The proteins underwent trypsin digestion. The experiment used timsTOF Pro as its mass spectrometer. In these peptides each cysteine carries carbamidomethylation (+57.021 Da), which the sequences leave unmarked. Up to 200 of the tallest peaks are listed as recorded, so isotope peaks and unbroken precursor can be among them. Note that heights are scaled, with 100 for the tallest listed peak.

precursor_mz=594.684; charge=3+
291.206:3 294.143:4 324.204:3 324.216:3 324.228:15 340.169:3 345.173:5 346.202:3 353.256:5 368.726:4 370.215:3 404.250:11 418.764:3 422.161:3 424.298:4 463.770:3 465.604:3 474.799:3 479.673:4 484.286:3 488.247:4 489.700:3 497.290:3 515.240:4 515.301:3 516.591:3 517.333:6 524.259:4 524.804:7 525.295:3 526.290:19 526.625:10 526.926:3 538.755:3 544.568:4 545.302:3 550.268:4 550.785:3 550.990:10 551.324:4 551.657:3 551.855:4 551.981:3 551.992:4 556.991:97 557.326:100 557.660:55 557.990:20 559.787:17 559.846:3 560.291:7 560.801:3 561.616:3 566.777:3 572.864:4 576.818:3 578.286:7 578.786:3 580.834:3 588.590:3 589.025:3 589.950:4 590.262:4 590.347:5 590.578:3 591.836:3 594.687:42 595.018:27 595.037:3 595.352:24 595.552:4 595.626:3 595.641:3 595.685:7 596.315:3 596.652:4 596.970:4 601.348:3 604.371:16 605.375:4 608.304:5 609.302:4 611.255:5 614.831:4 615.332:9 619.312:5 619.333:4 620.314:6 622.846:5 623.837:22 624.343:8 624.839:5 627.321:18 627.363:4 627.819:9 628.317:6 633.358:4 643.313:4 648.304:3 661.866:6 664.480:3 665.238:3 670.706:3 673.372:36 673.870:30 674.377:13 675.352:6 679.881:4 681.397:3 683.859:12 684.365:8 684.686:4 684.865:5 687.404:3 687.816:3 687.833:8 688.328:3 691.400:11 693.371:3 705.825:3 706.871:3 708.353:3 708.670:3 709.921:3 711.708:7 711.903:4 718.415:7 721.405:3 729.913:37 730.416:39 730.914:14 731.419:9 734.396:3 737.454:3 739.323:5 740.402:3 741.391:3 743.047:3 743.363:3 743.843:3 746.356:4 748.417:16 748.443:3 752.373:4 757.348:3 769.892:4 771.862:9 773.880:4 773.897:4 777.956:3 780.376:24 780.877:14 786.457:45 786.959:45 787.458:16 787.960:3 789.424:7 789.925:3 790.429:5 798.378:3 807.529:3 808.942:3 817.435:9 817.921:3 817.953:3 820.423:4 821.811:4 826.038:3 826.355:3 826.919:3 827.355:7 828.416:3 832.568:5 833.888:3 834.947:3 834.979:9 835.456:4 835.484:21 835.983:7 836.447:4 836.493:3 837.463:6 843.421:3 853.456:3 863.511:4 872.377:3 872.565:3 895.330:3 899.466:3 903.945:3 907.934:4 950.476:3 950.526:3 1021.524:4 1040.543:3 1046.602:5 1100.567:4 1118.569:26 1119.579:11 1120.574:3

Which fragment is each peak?
324.228 (b3+); 346.202 (y7++); 404.250 (y4+); 517.333 (y5+); 550.785 (y12-H2O++); 556.991 (y17+++); 557.326 (y17+++ 13C); 557.660 (y17+++ 13C2); 557.990 (y17+++ 13C3); 559.787 (y12++); 560.291 (y12++ 13C); 580.834 (b12-H2O++); 594.687 (parent+++); 595.018 (parent+++ 13C); 595.352 (parent+++ 13C2); 604.371 (y6+); 605.375 (y6+ 13C); 614.831 (y13-H2O++); 615.332 (y13-NH3++); 623.837 (y13++); 624.343 (y13++ 13C); 624.839 (y13++ 13C2); 633.358 (b13++); 664.480 (b6+); 673.372 (y14++); 673.870 (y14++ 13C); 674.377 (y14++ 13C2); 681.397 (b14-NH3++); 691.400 (y7+); 718.415 (b15++); 721.405 (y15-NH3++); 729.913 (y15++); 730.416 (y8-H2O+); 731.419 (y8-H2O+ 13C); 748.417 (y8+); 777.956 (y16-NH3++); 786.457 (y16++); 786.959 (y16++ 13C); 787.458 (y16++ 13C2); 787.960 (y16++ 13C3); 817.435 (y9-H2O+); 832.568 (b8+); 834.979 (y17++); 835.456 (y9+); 950.476 (y10+); 1021.524 (y11+); 1100.567 (y12-H2O+); 1118.569 (y12+); 1119.579 (y12+ 13C); 1120.574 (y12+ 13C2)

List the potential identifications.
* LPLIVKPADSGSSLGVTK (confidence 99%)